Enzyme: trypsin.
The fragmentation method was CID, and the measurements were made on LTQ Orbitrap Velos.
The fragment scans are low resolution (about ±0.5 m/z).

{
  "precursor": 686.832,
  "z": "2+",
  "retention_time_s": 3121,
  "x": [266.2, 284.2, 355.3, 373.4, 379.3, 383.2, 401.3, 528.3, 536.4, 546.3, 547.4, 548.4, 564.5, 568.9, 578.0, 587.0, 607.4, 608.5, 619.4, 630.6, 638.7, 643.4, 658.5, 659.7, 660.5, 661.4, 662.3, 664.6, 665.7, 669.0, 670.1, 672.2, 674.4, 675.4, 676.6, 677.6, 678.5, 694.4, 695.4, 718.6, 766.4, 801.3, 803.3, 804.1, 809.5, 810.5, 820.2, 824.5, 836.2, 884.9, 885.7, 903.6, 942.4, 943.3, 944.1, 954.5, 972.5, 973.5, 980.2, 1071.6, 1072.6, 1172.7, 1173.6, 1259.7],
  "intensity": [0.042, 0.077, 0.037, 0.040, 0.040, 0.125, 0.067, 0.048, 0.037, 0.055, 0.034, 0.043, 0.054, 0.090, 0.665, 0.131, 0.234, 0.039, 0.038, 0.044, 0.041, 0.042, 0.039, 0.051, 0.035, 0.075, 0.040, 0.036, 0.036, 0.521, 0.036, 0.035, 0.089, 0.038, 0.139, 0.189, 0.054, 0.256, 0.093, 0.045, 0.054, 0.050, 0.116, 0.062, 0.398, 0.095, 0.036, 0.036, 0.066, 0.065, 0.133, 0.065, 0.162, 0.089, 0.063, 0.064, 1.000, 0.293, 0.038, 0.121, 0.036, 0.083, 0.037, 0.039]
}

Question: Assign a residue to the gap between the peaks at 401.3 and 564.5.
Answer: With a residue mass of 163.1, tyrosine (Y) matches the gap of 163.2.

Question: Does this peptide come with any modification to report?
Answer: None to report.

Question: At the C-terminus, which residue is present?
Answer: Residue: arginine (R).

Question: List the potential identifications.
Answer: {"ISTVYDSPMGFR": "99%"}

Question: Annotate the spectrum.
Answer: 379.3 is y3, 607.4 is y5, 694.4 is y6, 809.5 is y7, 972.5 is y8, 1071.6 is y9, 1172.7 is y10, 587.0 is y10++, 1259.7 is y11, 630.6 is y11++, 401.3 is b4, 564.5 is b5, 766.4 is b7, 954.5 is y8-H2O, 578.0 is y10-H2O++, 284.2 is b3-H2O, 383.2 is b4-H2O, 661.4 is b6-H2O, 373.4 is a4, 608.5 is y5 13C, 662.3 is b6-H2O 13C, 695.4 is y6 13C, 810.5 is y7 13C, 973.5 is y8 13C, 1072.6 is y9 13C, 1173.6 is y10 13C

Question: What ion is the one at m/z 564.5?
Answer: The ion at m/z 564.5 is b5, corresponding to the first 5 residues (ISTVY), charge 1+.